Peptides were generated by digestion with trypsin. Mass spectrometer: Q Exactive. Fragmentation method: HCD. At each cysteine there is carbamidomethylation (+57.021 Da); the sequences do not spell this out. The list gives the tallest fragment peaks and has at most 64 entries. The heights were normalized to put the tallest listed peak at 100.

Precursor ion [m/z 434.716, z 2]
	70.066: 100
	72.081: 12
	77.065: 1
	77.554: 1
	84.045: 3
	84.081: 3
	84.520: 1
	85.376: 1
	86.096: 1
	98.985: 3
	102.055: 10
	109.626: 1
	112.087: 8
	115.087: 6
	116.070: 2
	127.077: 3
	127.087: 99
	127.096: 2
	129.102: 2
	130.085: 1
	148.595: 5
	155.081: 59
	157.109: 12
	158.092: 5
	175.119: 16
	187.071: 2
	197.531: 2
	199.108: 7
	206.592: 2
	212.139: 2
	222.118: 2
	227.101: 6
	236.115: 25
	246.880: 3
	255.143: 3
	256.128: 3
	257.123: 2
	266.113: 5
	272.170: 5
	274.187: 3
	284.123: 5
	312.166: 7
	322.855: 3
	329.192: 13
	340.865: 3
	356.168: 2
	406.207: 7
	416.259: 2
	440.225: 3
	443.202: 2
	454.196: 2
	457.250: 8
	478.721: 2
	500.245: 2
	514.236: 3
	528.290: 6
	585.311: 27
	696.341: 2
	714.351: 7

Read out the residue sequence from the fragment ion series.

Precursor m/z 434.716 at 2+ works out to 867.417 Da neutral mass.

Here is the y series, read from the C-terminus and starting from water plus a proton (19.018):
y1 175.119: +156.101 = R
y2 272.170: +97.051 = P
y3 329.192: +57.022 = G
y4 457.250: +128.058 = Q
y5 528.290: +71.040 = A
y6 585.311: +57.021 = G
y7 714.351: +129.040 = E
Taking the last y ion from MH+ leaves 154.07 = a gap consistent with G + P

Series: b; read from: N-terminus; start: a proton (1.007):
b2 155.081: +154.074 = a gap consistent with G + P
b3 284.123: +129.042 = E

Combined: <gap 154.074>EGAQGPR. These steps give only the mass of each gap.

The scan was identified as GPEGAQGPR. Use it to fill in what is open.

Gap 154.074 -> GP (154.074)
The peptide's calculated mass is 867.420 Da.

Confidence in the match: 99%
Ions assigned:
70.066,imm P
84.045,imm E-H2O
102.055,imm E
112.087,imm R-NH3
127.087,a2+
155.081,b2+
157.109,y1-H2O+
158.092,y1-NH3+
175.119,y1+
187.071,EG internal
199.108,PE-CO internal
227.101,PE internal
255.143,y2-NH3+
256.128,a3+
257.123,GAQ internal
266.113,b3-H2O+
272.170,y2+
284.123,b3+
312.166,y3-NH3+
329.192,y3+
406.207,y8++
440.225,y4-NH3+
457.250,y4+
528.290,y5+
585.311,y6+
696.341,y7-H2O+
714.351,y7+